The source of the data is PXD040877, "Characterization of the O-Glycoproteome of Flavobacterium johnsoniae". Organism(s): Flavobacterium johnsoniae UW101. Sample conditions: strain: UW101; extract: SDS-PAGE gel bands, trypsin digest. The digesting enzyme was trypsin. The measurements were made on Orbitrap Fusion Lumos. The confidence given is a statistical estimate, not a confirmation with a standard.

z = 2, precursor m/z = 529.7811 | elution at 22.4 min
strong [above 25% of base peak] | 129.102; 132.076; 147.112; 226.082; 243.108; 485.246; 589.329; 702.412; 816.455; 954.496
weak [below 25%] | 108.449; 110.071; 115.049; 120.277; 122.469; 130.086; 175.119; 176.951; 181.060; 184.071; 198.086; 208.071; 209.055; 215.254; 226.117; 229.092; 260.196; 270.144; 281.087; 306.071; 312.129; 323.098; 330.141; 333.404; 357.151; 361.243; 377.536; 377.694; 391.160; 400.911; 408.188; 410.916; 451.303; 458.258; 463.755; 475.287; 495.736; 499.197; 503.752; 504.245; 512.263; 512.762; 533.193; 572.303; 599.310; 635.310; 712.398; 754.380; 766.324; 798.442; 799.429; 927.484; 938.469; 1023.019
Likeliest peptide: NQNLNNTIK, secure, 99%
Calculated mass: 1057.5516 Da | Precursor error: -3.8 ppm | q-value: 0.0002 | Source protein: histidine kinase (Fjoh_0229, A5FNE5) | Location: 280-288 | Protein's organism: Flavobacterium johnsoniae | Neutral mass: 1057.548 Da
Ions assigned:
y1 +K: 147.11
y2 +I: 260.20
y3 +T: 361.24
y4 +N: 475.29
y5 +N: 589.33
y6 +L: 702.41
y7 +N: 816.46
b2 +NQ: 243.11
b3 +N: 357.15
y1-H2O: 129.10
y1-NH3: 130.09
y4-NH3: 458.26
y5-NH3: 572.30
y7-H2O: 798.44
y7-NH3: 799.43
y8-NH3: 927.48
y8-H2O(2+): 463.76
b2-NH3: 226.08
internal NN: 229.09
internal NNT-H2O: 312.13
internal NNT: 330.14